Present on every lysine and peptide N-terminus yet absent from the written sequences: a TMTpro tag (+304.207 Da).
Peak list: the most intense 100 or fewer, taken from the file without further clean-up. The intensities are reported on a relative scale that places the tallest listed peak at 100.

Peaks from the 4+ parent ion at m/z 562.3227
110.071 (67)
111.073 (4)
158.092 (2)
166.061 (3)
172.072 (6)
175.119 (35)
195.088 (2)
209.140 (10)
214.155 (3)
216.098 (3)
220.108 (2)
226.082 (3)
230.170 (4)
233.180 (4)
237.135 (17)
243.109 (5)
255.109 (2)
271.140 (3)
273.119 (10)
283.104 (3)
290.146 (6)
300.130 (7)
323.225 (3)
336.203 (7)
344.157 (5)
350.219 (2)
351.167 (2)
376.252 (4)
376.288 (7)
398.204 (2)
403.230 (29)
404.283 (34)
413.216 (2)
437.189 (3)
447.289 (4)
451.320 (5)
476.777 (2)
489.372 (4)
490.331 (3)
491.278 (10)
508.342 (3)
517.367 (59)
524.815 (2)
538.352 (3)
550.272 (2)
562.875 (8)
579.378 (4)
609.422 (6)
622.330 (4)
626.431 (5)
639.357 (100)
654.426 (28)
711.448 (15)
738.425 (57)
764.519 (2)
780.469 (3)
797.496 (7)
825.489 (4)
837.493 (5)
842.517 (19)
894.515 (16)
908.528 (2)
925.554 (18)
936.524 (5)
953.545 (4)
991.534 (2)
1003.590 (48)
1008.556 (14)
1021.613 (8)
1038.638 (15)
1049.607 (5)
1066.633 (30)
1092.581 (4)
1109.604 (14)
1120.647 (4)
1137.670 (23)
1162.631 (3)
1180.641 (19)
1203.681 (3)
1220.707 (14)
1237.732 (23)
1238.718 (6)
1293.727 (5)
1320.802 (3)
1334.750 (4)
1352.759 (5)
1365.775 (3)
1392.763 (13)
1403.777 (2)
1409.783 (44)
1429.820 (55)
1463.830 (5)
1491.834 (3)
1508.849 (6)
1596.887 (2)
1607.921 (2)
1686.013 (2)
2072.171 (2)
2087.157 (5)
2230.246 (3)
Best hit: VIHGNQIATNGVVHVIDR 99%
Mods: only the fixed ones; Formula: C92[13C]7H165N29[15N]2O28; Error: +0.0 ppm; Backbone bonds with an ion: 16 of 17; Protein: Periostin (Postn, Q62009); Observed mass: 2245.262 Da; Residues whose order the peaks leave open: H14-V15
Peak identities: 110.071 (immonium H); 111.073 (immonium H iso1); 158.092 (y1-NH3); 172.072 (internal GN); 175.119 (y1); 195.088 (internal HG); 209.140 (internal VH-CO); 216.098 (internal TN); 237.135 (internal VH); 243.109 (internal NQ); 271.140 (internal NGV); 273.119 (y2-NH3); 290.146 (y2); 300.130 (internal GNQ); 336.203 (internal VVH); 344.157 (internal ATNG); 350.219 (internal HVI); 376.288 (a1); 403.230 (y3); 404.283 (b1); 413.216 (internal GNQI); 437.189 (internal HGNQ); 489.372 (a2); 517.367 (b2); 524.815 (b7-H2O(2+)); 622.330 (y5-NH3); 626.431 (a3); 639.357 (y5); 654.426 (b3); 711.448 (b4); 738.425 (y6); 797.496 (a5); 825.489 (b5); 837.493 (y7); 894.515 (y8); 925.554 (a6); 936.524 (b6-NH3); 953.545 (b6); 991.534 (y9-NH3); 1008.556 (y9); 1038.638 (a7); 1049.607 (b7-NH3); 1066.633 (b7); 1092.581 (y10-NH3); 1109.604 (y10); 1120.647 (b8-NH3); 1137.670 (b8); 1162.631 (y11-H2O); 1180.641 (y11); 1220.707 (b9-H2O); 1238.718 (b9); 1293.727 (y12); 1334.750 (b10-H2O); 1352.759 (b10); 1392.763 (b11-NH3); 1403.777 (y13-H2O); 1409.783 (b11); 1491.834 (b12-NH3); 1508.849 (b12); 1607.921 (b13); 2072.171 (b17)

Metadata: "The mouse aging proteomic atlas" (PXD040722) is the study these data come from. The specimen is from Mus musculus. Conditions of this sample: strain: C57BL/6J; genotype: wild type; mixed in run: ages 6, 15, 24 and 30 months. The sample was digested using trypsin. Data acquired on Orbitrap Fusion Lumos.